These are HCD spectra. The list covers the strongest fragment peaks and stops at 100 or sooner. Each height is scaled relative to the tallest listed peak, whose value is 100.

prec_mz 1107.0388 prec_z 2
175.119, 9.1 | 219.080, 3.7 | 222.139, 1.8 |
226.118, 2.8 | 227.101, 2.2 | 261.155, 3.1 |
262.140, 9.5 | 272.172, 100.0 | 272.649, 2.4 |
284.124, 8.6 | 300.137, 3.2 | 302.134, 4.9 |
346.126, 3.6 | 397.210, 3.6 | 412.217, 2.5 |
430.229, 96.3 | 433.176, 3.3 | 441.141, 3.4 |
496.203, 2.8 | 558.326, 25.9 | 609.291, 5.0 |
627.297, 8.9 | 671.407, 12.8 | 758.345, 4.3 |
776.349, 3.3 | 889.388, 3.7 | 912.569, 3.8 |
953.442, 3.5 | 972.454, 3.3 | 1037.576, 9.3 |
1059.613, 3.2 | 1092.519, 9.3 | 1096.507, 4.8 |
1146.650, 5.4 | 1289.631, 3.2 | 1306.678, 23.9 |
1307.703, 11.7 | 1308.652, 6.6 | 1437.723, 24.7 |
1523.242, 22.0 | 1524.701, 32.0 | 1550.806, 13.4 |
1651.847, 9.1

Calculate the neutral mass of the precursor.
Neutral mass = 2 × (m/z − 1.00728) = 2212.063 Da.

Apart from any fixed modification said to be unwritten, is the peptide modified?
Reportable modification: yes; carbamidomethylation on C9.

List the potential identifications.
MSVDETLMC[+57.0215]SFQILKPADK
Confidence: high, 99%

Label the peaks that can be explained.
{"219.080": "b2+", "262.140": "y2+", "284.124": "int PAD", "300.137": "b3-H2O+", "302.134": "int SVD", "346.126": "int DET", "412.217": "y4-H2O+", "430.229": "y4+", "433.176": "b4+", "558.326": "y5+", "671.407": "y6+", "758.345": "b7-H2O+", "776.349": "b7+", "889.388": "b8-H2O+", "1059.613": "y9+", "1146.650": "y10+", "1306.678": "y11+", "1437.723": "y12+", "1550.806": "y13+", "1651.847": "y14+"}

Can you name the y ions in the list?
y2, y4, y5, y6, y9, y10, y11, y12, y13 and y14.

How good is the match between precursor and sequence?
m/z calculated: 1107.0362. Resulting error: +2.4 ppm.

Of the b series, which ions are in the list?
b2, b4 and b7.